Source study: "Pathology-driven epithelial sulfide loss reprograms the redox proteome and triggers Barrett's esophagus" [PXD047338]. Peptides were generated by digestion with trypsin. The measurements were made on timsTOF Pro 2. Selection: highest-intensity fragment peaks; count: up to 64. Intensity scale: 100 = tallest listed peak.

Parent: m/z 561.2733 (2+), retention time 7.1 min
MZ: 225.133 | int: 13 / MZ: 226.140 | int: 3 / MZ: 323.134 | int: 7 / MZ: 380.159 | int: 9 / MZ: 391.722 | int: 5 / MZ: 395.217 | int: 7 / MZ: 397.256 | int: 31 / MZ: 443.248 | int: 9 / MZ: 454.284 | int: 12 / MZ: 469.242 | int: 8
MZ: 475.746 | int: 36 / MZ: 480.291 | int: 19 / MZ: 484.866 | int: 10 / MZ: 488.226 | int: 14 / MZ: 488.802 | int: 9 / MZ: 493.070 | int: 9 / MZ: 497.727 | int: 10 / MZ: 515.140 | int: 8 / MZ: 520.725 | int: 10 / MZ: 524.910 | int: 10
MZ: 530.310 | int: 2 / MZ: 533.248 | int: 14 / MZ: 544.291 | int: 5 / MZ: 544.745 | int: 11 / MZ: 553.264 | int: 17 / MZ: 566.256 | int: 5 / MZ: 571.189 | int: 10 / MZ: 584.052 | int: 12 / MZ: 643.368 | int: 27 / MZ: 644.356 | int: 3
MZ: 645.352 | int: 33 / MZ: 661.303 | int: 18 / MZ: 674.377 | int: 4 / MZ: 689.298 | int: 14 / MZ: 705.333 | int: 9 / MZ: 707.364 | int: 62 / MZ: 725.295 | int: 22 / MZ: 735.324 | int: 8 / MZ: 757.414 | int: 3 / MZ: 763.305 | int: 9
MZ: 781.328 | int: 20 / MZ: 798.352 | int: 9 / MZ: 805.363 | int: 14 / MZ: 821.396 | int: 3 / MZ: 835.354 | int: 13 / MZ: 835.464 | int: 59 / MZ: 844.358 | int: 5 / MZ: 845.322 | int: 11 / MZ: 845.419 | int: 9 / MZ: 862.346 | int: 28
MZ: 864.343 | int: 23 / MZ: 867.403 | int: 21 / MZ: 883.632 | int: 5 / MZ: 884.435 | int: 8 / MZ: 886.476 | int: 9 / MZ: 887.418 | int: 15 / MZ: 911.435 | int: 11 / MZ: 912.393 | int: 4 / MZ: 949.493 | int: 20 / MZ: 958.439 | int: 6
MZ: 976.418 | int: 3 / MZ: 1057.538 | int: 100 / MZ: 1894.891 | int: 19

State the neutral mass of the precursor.
1120.532 Da; that is (m/z − 1.00728) times 2.

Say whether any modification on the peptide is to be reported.
Yes, the following: oxidation on M6.

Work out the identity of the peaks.
y3+: 397.256
y4+: 544.291
y5+: 707.364
y6+: 835.464
y7+: 949.493
b6+: 725.295
b7+: 862.346
b8++: 488.226
y4-CH4SO+: 480.291
b7-CH4SO+: 798.352
b7-NH3+: 845.322
b8-CH4SO+: 911.435

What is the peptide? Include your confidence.
  GDNKYM[+15.9949]HLK (prob. 0.99)

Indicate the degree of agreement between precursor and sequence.
m/z calculated: 561.2740. Resulting error: -1.3 ppm.

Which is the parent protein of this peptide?
Cystatin-A (CSTA, P01040), residues 60 to 68.